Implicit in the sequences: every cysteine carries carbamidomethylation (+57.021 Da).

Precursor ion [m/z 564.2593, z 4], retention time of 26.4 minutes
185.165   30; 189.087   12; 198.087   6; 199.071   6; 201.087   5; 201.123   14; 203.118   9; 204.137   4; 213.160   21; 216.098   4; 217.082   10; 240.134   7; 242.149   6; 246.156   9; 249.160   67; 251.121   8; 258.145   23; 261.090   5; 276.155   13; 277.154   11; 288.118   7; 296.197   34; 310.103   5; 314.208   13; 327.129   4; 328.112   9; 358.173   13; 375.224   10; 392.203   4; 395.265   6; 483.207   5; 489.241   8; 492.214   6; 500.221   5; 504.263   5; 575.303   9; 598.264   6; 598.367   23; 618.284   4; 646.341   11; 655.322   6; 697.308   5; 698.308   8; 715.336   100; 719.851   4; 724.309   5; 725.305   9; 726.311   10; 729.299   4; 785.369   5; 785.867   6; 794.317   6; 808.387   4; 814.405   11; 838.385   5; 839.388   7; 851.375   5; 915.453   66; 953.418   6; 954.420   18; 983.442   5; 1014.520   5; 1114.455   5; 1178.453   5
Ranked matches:
* YLQSEMESM[+15.9949]RAEHAAEVEK: 0.45
* YLQSEM[+15.9949]ESMRAEHAAEVEK: 0.40
Taxon: Leishmania mexicana
Assignments, assuming the first: 249.160 a2, 258.145 y2-H2O, 276.155 y2, 277.154 b2, 375.224 y3, 392.203 y7^2, 504.263 y4, 575.303 y5, 646.341 y6
Probably mixed in: IVTVPENEAR, 2+, precursor 564.31. Ions: 213.160 b2, 246.156 y2, 314.208 b3, 489.241 y4, 618.284 y5, 715.336 y6, 814.405 y7, 915.453 y8, 1014.520 y9

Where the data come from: Organism: Leishmania mexicana MHOM/GT/2001/U1103. Sample details: strain: MHOM/GT/2001/U1103 Cas9 T7; material: flagellar skeletons (axonemes) of promastigotes; genotype: parental (Cas9 T7); extract: detergent- and salt-insoluble flagellar skeleton fraction. Proteolytic enzyme: trypsin. The mass spectrometer used was Q Exactive, with HCD as the fragmentation method.